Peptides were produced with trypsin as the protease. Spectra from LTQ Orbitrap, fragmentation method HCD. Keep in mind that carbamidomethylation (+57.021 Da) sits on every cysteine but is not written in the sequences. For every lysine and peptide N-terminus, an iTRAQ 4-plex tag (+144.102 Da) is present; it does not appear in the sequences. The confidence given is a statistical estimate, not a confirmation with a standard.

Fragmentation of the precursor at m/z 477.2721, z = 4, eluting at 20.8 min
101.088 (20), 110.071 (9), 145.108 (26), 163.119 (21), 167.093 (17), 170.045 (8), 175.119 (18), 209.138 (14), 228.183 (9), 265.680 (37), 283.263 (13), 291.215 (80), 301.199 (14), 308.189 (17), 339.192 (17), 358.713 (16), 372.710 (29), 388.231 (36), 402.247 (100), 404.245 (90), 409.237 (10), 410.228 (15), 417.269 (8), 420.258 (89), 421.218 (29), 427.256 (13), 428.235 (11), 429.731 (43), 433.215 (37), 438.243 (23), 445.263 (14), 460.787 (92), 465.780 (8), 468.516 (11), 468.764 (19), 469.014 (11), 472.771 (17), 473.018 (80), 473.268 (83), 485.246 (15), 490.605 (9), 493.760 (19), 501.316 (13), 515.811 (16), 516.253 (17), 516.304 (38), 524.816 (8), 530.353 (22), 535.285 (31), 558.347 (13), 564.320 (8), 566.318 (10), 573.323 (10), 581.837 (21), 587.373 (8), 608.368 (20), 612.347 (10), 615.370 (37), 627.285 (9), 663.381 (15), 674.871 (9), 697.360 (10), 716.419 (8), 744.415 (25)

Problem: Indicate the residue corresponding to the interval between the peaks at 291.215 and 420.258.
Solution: It works out to 129.043, which fits glutamate (E) (residue mass 129.043).

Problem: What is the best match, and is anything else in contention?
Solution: RGSIGENQIKDEK
Estimated probability: 99%

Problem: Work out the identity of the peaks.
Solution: {"cleaved tag": 145.11, "y1": 291.22, "b5 2+": 308.19, "b6 2+": 372.71, "y7 3+": 388.23, "y2-H2O": 402.25, "y4 2+": 404.25, "a3": 417.27, "y2": 420.26, "b7-NH3 2+": 421.22, "b3-H2O": 427.26, "b3-NH3": 428.24, "b7 2+": 429.73, "b3": 445.26, "y5 2+": 460.79, "precursor-H2O 4+": 472.77, "precursor-NH3 4+": 473.02, "precursor-NH3 4+ isotope": 473.27, "b8-NH3 2+": 485.25, "b8 2+": 493.76, "int(IKD)": 501.32, "y6-H2O 2+": 515.81, "y6-NH3 2+": 516.30, "y6 2+": 524.82, "a4": 530.35, "y3": 535.29, "b4": 558.35, "y7-NH3 2+": 573.32, "y7 2+": 581.84, "a5": 587.37, "b5": 615.37, "y9 2+": 674.87, "a6": 716.42, "b6": 744.42}

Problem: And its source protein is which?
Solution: Isoform 4 of Caldesmon (CALD1, Q05682-4), residues 200 to 212.

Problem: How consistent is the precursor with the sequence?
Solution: The error is -2.7 ppm, given a calculated m/z of 477.2734.